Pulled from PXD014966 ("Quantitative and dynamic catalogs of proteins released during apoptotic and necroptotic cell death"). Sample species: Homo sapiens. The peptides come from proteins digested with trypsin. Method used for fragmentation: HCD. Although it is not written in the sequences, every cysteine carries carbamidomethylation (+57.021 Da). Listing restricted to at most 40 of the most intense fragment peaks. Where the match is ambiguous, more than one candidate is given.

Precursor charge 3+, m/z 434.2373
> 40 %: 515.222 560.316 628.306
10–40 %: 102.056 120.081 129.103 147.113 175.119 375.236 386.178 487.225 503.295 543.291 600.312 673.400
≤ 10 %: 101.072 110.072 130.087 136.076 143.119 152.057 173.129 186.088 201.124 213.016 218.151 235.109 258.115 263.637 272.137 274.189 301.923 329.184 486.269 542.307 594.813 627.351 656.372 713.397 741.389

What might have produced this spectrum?
RDNELIGQTVR 0.99

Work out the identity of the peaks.
y1 +R	175.119
y2 +V	274.189
y3 +T	375.236
y4 +Q	503.295
y5 +G	560.316
y6 +I	673.400
b2 +RD	272.137
b3 +N	386.178
b4 +E	515.222
b4^2+	258.115
b5 +L	628.306
b6 +I	741.389
y4-NH3	486.269
y5-H2O	542.307
y5-NH3	543.291
y6-NH3	656.372
a4	487.225
a5	600.312
a6	713.397
int TV-CO	173.129
int GQ	186.088
int TV	201.124
int QTV	329.184
imm. Q	101.072
imm. E	102.056

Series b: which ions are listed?
b2, b3, b4, b5 and b6.